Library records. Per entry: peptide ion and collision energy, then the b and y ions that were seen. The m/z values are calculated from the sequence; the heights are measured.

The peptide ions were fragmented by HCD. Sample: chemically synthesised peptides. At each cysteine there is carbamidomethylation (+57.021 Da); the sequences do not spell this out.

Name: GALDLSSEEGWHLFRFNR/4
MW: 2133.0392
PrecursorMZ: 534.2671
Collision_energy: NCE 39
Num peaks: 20
129.066 22 b2
175.119 41 y1
242.150 15 b3
289.162 4 y2
330.519 5 y7 3+
357.177 12 b4
370.204 4 y5 2+
426.746 9 y6 2+
436.230 4 y3
495.275 26 y7 2+
588.315 10 y8 2+
616.825 69 y9 2+
681.347 60 y10 2+
745.868 38 y11 2+
771.865 4 b14 2+
789.384 62 y12 2+
832.900 100 y13 2+
852.484 4 y6
889.442 7 y14 2+
946.956 8 y15 2+

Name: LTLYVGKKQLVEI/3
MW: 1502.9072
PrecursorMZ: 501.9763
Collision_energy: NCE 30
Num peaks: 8
132.102 62 y1
215.139 63 b2
507.321 24 y9 2+
588.853 56 y10 2+
645.395 86 y11 2+
686.914 25 b12 2+
695.919 100 y12 2+
914.567 23 y8

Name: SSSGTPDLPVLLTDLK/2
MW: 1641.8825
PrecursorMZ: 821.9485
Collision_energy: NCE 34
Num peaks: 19
147.113 9 y1
175.071 12 b2
260.197 22 y2
319.125 4 b4
375.224 10 y3
420.173 10 b5
449.784 4 y8 2+
476.271 28 y4
506.326 6 y9 2+
589.356 25 y5
612.366 6 y11 2+
702.440 30 y6
801.508 6 y7
898.561 93 y8
1011.645 24 y9
1126.672 13 y10
1223.725 100 y11
1324.772 1 y12
1381.794 4 y13

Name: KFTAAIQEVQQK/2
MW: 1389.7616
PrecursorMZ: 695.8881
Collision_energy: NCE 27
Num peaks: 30
147.113 24 y1
275.171 37 y2
276.171 62 b2
377.218 20 b3
380.721 1 b7 2+
403.230 37 y3
436.745 1 y7 2+
445.243 6 b8 2+
448.255 25 b4
472.264 1 y8 2+
494.777 4 b9 2+
502.298 38 y4
507.783 1 y9 2+
519.293 37 b5
558.306 4 y10 2+
558.806 6 b10 2+
622.835 11 b11 2+
631.341 41 y5
631.841 10 y11 2+
632.377 51 b6
759.400 65 y6
872.484 57 y7
889.478 24 b8
943.521 51 y8
988.546 29 b9
1014.558 44 y9
1115.605 100 y10
1116.605 76 b10
1244.663 12 b11
1262.674 57 y11

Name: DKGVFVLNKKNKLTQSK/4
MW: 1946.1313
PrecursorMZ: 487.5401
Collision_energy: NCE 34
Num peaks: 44
147.113 20 y1
232.129 1 y4 2+
234.145 44 y2
244.129 19 b2
274.147 1 b5 2+
288.671 4 y5 2+
301.151 10 b3
323.682 1 b6 2+
352.719 4 y6 2+
358.893 2 y9 3+
362.203 12 y3
396.907 6 y10 3+
400.219 32 b4
409.740 6 y7 2+
415.243 3 b11 3+
434.602 18 y11 3+
457.942 7 b12 3+
463.251 71 y4
467.624 8 y12 3+
473.788 19 y8 2+
495.636 4 b13 3+
516.647 29 y13 3+
537.835 32 y9 2+
547.287 56 b5
549.670 4 y14 3+
568.677 25 y15 3+
572.005 1 b15 3+
576.335 32 y5
594.857 75 y10 2+
601.016 2 b16 3+
611.375 2 y16 3+
622.362 1 b11 2+
646.356 30 b6
651.399 100 y11 2+
686.409 3 b12 2+
700.933 35 y12 2+
704.430 9 y6
759.440 3 b7
774.467 36 y13 2+
818.473 19 y7
946.568 18 y8
1074.663 3 y9
1188.706 2 y10
1301.790 1 y11

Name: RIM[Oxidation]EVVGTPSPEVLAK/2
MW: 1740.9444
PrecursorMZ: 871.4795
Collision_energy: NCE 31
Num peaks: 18
147.113 35 y1
218.150 62 y2
331.234 55 y3
430.302 25 y4
546.270 6 b4
645.339 7 b5
656.398 24 y6
656.832 37 b12 2+
706.366 17 b13 2+
744.407 33 b6
798.427 15 b15 2+
801.429 6 b7
840.483 32 y8
902.476 100 b8
1086.561 90 b10
1312.657 40 b12
1411.725 22 b13
1524.809 12 b14

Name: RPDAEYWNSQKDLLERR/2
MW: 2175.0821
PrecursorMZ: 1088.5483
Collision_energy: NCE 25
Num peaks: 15
175.119 58 y1
254.161 46 b2
331.220 23 y2
369.188 43 b3
569.268 8 b5
686.431 42 y5
801.458 6 y6
961.971 10 y15 2+
1001.492 39 b16 2+
1010.498 100 y16 2+
1032.453 7 b8
1375.639 5 b11
1490.666 18 b12
1807.909 11 y14
1922.936 13 y15

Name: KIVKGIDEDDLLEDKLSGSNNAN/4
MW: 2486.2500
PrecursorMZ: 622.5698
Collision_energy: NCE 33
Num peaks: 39
133.061 100 y1
204.098 13 y2
242.186 4 b2
318.141 1 y3
320.231 1 b6 2+
341.255 12 b3
377.745 3 b7 2+
432.184 1 y4
442.266 1 b8 2+
469.350 5 b4
499.779 5 b9 2+
519.216 1 y5
526.371 2 b5
557.293 43 b10 2+
609.003 1 b16 3+
613.835 22 b11 2+
638.014 1 b17 3+
639.455 4 b6
657.021 1 b18 3+
663.269 1 y7
670.377 7 b12 2+
686.032 1 b19 3+
724.046 2 b20 3+
734.898 3 b13 2+
754.482 3 b7
762.060 1 b21 3+
785.739 1 b22 3+
792.412 4 b14 2+
856.459 2 b15 2+
883.525 1 b8
913.001 2 b16 2+
956.517 2 b17 2+
985.028 1 b18 2+
998.552 2 b9
1028.544 3 b19 2+
1085.566 6 b20 2+
1113.579 5 b10
1142.587 1 b21 2+
1226.663 1 b11

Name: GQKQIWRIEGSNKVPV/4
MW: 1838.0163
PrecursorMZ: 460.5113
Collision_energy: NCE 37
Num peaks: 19
118.086 9 y1
186.087 17 b2
215.139 100 y2
442.241 16 b4
442.302 2 y4
449.256 7 b7 2+
471.766 1 y9 2+
505.798 1 b8 2+
509.279 1 b13 3+
542.302 3 b14 3+
555.325 4 b5
556.345 3 y5
570.320 3 b9 2+
598.830 3 b10 2+
642.346 7 b11 2+
642.857 3 y11 2+
699.368 4 b12 2+
763.415 1 b13 2+
763.428 1 y13 2+

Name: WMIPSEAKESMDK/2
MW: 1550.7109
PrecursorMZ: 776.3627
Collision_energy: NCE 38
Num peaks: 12
147.113 92 y1
262.140 33 y2
318.127 100 b2
393.180 9 y3
480.212 25 y4
561.261 13 y10 2+
609.255 41 y5
737.350 21 y6
808.387 17 y7
937.430 12 y8
1024.462 41 y9
1121.514 93 y10

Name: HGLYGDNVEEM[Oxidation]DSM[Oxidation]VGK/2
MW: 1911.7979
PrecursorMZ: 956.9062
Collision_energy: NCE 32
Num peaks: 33
147.113 14 y1
195.088 100 b2
204.134 58 y2
303.203 35 y3
308.172 60 b3
450.238 9 y4
471.235 32 b4
493.222 2 b9 2+
528.257 9 b5
537.270 25 y5
557.744 3 b10 2+
631.261 3 b11 2+
643.283 31 b6
652.297 7 y6
688.775 3 b12 2+
732.291 3 b13 2+
757.326 13 b7
799.332 7 y7
803.324 2 y14 2+
856.395 42 b8
928.375 8 y8
985.437 32 b9
1057.418 11 y9
1114.480 24 b10
1156.486 4 y10
1261.515 4 b11
1270.529 7 y11
1376.542 12 b12
1385.556 3 y12
1442.577 8 y13
1463.574 7 b13
1605.641 5 y14
1718.725 4 y15